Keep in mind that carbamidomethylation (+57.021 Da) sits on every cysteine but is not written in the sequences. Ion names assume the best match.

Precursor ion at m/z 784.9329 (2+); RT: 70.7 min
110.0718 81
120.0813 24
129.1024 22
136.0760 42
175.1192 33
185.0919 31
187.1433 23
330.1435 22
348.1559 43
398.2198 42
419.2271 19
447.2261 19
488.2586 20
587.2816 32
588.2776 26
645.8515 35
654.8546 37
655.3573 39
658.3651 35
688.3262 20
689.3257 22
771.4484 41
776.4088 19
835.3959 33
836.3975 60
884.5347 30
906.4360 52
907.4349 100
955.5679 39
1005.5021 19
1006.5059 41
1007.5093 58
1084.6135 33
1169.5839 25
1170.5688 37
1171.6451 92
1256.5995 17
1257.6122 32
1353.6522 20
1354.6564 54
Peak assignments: 175.1192 [y(1) +R], 488.2586 [y(4) +AQN], 658.3651 [y(6) +AV], 771.4484 [y(7) +L], 884.5347 [y(8) +L], 955.5679 [y(9) +A], 1084.6135 [y(10) +E], 1171.6451 [y(11) +S], 654.8546 [y(12)(2+) +H], 398.2198 [b(3) +FLH], 645.8515 [y(12)-H2O(2+)], 110.0718 [Imm-H], 120.0813 [Imm-F], 655.3573 [y(12)(2+)+i]
Leading candidate: FLHSEALLAVAQNR
Probability correct: 99%
PTMs: none; Elemental formula: C70H113N21O20; Theoretical neutral mass: 1567.8471 Da; Matched intensity: 39%; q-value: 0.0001; Protein: WD repeat-containing protein 46 (WDR46, O15213); Residues: 244-257; Order not fixed by the main ion series: F1-L2, A9-V10, A11-N13

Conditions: This one is from Homo sapiens. The protease used was trypsin. Mass spectrometer Q Exactive HF, fragmentation HCD.